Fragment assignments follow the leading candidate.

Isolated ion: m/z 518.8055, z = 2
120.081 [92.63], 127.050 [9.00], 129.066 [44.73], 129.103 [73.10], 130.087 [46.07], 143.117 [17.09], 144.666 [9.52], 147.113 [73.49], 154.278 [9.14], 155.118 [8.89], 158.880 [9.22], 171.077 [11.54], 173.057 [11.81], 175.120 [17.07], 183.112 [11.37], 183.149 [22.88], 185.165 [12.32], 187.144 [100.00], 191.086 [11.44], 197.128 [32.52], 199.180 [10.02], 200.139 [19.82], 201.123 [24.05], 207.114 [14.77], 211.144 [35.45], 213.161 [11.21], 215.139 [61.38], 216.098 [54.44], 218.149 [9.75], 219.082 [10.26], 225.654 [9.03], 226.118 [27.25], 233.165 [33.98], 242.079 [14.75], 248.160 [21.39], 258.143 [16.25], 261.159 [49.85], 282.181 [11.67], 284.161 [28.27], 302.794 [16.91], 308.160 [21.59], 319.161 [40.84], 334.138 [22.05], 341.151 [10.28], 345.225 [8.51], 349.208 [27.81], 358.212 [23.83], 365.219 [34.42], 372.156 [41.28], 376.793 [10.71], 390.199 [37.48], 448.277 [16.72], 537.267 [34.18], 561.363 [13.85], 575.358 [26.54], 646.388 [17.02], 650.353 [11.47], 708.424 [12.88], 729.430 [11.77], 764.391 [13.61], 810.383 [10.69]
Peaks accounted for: 120.081 (imm. F), 147.113 (y1), 129.103 (y1-18), 216.098 (b2), 130.087 (y1-17), 349.208 (y3), 248.160 (y2), 448.277 (y4), 561.363 (y5), 708.424 (y6)
Putative peptide: TNLFIVTTK [0.99]
Mods: none; Error: +0.0 ppm; Bond coverage: 7 of 8; From protein: Conjugal transfer protein (pilX9, B1VJ54); Location: 123-131; Species: Proteus mirabilis

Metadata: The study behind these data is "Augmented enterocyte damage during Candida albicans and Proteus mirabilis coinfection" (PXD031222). The study covers Candida albicans and Proteus mirabilis HI4320. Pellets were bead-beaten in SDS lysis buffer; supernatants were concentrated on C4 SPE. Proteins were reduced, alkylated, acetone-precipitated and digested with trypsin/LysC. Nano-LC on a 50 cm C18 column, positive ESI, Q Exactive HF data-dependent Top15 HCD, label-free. Experimental condition: strain: HI4320; medium: KBM cell culture medium; treatment: none (unconditioned medium); time: 5 h. The proteins underwent trypsin digestion. Mass spectrometer used: Q Exactive HF.